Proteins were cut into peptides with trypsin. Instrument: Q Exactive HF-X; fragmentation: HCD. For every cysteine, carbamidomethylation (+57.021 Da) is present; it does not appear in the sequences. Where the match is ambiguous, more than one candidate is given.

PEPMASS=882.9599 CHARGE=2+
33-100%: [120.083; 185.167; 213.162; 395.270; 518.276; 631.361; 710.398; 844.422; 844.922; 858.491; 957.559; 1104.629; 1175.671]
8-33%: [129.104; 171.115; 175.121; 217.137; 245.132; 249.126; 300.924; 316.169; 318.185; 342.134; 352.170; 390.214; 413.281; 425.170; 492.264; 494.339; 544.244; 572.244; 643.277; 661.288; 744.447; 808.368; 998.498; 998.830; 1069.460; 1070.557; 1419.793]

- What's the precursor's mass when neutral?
  The value is 1763.905 Da, the product of (m/z − 1.00728) and 2.

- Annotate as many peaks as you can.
  175.121 y1 +R, 390.214 y3 +TN, 518.276 y4 +Q, 631.361 y5 +L, 744.447 y6 +I, 858.491 y7 +N, 957.559 y8 +V, 1104.629 y9 +F, 1175.671 y10 +A, 1419.793 y12 +PF, 710.398 y12^2, 661.288 b6, 808.368 b7 +F, 425.170 b4-18, 572.244 b5-18, 643.277 b6-18, 217.137 int(PF-28), 245.132 int(PF), 316.169 int(PFA), 318.185 int(AFV), 120.083 imm F

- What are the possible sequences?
  1) ETDPFAFVNILQTNR (near certain)

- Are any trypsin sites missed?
  Zero.

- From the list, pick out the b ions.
  b6 and b7.

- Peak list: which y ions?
  y1, y3, y4, y5, y6, y7, y8, y9, y10 and y12.

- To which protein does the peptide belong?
  YitT family protein (RAK27_17350, A0AAW9K8A4, Carnobacterium maltaromaticum), residues 266 to 280.